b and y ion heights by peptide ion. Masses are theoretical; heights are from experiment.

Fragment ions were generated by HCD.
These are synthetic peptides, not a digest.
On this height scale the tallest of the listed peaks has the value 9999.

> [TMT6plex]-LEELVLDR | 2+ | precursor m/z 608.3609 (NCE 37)
[175.119, 9999] y1
[290.146, 500] y2
[343.254, 1600] b1
[403.230, 400] y3
[472.297, 1500] b2
[502.298, 400] y4
[601.339, 3899] b3
[615.382, 1600] y5
[714.424, 5497] b4
[744.425, 1400] y6
[813.492, 4499] b5
[873.468, 2099] y7
[926.576, 1200] b6
[1041.603, 4399] b7

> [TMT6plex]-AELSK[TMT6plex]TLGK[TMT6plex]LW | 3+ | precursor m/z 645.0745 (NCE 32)
[205.097, 800] y1
[301.207, 3200] b1
[430.250, 6201] b2
[494.316, 5600] b5(2+)
[543.334, 3601] b3
[544.839, 6000] b6(2+)
[601.381, 8998] b7(2+)
[629.892, 1800] b8(2+)
[652.429, 1999] y7(2+)
[675.439, 1400] y3
[695.945, 4799] y8(2+)
[732.461, 7402] y4
[752.487, 8798] y9(2+)
[808.521, 1000] b9(2+)
[817.008, 9999] y10(2+)
[845.545, 3200] y5
[946.592, 3401] y6

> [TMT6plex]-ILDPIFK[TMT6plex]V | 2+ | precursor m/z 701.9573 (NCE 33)
[343.254, 2400] b1
[456.338, 1700] b2
[475.344, 800] y2
[571.365, 9999] b3
[622.413, 900] y3
[643.418, 1600] b7(2+)
[781.502, 500] b5
[832.549, 8700] y5
[928.570, 300] b6
[947.576, 1100] y6
[1060.660, 1200] y7

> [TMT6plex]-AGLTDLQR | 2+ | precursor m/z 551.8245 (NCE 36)
[175.119, 3899] y1
[301.207, 1100] b1
[303.178, 400] y2
[358.229, 700] b2
[416.262, 7099] y3
[471.313, 1400] b3
[531.289, 200] y4
[572.361, 900] b4
[632.336, 400] y5
[687.387, 9999] b5
[745.420, 200] y6
[800.472, 1600] b6
[802.442, 1200] y7
[928.530, 1200] b7